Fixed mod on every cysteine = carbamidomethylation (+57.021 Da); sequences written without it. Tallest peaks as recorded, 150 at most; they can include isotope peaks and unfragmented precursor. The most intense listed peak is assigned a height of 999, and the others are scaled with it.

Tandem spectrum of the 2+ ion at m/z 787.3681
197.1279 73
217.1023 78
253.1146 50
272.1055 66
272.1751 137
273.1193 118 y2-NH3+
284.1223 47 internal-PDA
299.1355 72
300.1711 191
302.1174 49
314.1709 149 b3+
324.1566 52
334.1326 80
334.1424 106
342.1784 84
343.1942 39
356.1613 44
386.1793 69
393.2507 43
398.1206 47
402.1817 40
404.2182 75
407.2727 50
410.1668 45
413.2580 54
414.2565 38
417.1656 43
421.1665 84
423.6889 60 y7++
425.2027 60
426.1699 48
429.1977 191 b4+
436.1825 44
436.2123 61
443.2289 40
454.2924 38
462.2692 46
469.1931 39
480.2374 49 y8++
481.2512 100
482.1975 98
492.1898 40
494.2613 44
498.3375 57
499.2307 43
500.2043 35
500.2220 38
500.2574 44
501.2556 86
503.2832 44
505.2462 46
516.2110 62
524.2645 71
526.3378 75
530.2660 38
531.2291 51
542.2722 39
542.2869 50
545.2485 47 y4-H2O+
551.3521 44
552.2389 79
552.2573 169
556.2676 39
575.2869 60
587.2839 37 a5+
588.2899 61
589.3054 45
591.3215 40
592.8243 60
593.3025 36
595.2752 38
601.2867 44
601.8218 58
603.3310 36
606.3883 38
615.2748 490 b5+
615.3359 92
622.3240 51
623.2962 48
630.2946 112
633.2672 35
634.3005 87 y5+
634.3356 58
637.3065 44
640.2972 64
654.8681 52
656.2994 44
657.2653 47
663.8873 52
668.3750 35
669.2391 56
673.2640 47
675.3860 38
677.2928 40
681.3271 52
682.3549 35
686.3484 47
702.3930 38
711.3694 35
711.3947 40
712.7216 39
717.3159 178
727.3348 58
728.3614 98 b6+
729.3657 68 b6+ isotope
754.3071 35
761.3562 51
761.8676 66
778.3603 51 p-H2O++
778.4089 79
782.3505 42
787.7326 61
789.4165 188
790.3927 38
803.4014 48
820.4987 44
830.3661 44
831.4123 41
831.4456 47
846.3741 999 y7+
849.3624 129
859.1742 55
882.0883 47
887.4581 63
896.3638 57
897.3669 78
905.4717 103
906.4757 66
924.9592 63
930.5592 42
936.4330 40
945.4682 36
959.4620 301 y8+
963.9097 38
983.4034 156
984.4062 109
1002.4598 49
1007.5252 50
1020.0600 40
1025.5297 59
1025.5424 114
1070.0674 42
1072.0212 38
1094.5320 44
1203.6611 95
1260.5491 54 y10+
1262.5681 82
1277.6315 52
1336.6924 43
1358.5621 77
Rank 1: DVVDWLPDACLDR
Probability: 0.90
Calculated monoisotopic mass: 1572.7242 Da
Precursor mass error: -1.6 ppm
Protein: tRNA (guanine-N(7)-)-methyltransferase (trmB, B8GX04)
Residues: 114-126
Species: Caulobacter vibrioides
Neutral mass: 1572.722 Da
Order not shown by the fragments: D1-V3, P7-D8, A9-R13

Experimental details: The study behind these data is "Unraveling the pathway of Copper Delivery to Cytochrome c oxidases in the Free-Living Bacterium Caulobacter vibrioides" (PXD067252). The sample was obtained from Caulobacter vibrioides NA1000. Experimental condition: strain: NA1000; material: whole cells. Peptides were produced with trypsin as the protease. Spectra from timsTOF Pro.